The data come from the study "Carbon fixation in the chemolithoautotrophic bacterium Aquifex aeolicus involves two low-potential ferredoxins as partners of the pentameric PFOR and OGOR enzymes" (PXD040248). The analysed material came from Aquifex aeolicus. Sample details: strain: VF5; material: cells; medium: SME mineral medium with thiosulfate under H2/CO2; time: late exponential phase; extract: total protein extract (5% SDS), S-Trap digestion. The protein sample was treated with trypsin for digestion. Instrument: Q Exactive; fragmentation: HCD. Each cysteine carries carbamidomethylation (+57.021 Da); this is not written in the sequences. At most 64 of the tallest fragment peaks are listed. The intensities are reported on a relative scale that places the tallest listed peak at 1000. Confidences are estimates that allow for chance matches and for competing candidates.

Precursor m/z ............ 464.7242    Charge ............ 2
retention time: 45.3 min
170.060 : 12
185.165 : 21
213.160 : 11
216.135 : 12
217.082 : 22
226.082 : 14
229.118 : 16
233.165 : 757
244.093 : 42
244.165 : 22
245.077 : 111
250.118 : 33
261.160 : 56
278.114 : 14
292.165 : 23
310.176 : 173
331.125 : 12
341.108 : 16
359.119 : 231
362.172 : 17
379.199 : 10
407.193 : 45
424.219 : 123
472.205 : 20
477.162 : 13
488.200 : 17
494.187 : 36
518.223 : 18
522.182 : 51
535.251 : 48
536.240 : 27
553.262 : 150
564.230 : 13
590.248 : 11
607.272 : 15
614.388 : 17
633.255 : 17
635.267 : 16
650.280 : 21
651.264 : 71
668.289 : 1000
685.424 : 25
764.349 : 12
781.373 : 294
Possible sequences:
  FIDENYK (0.99)
PTMs: none
Elemental formula: C43H61N9O14
Protein match: Small ribosomal subunit protein uS13 (rpsM, O66486)
Position in protein: 59-65
Organism: Aquifex aeolicus
Observed mass: 927.434 Da
Ions assigned:
ion	m/z
int DE-CO	217.082
int EN-H2O	226.082
int ID	229.118
a2	233.165
int EN	244.093
int DE	245.077
int NY-CO	250.118
b2	261.160
int NY	278.114
y2-H2O	292.165
y2	310.176
int DEN-H2O	341.108
int DEN	359.119
y3-NH3	407.193
y3	424.219
int IDEN	472.205
int DENY	522.182
y4-H2O	535.251
y4-NH3	536.240
y4	553.262
y5-H2O	650.280
y5-NH3	651.264
y5	668.289
y6-NH3	764.349
y6	781.373